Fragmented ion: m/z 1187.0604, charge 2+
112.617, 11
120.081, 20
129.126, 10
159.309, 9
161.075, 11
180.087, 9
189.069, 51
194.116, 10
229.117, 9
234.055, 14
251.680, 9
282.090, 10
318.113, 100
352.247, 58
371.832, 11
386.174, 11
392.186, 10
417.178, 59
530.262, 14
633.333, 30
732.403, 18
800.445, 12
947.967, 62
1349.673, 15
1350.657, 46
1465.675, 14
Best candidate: GMEVLFMTDPIDEYVMQQVK [90%]
Calculated monoisotopic mass: 2372.1102 Da | Precursor error: -1.7 ppm | Intensity explained: 52% | Cleavages seen: 7 of 19 | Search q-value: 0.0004 | Protein: Heat shock protein 83 (HSP83, P12861) | Species: Trypanosoma brucei | Observed mass: 2372.106 Da | Residues whose order the peaks leave open: G1-M2, F6-D9, P10-Y14, M16-K20
What each peak is: 120.081 imm F, 161.075 a2, 189.069 b2, 229.117 internal EV, 318.113 b3, 417.178 b4, 530.262 b5, 633.333 y5, 732.403 y6, 1349.673 y11

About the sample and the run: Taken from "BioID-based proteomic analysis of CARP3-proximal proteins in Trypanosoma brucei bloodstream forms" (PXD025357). Sample from Trypanosoma brucei. Sample details: material: cells; time: bloodstream form. Proteolysis: trypsin. Recorded on Q Exactive. Where isotope peaks gave a fragment's charge, it was converted to its singly charged m/z.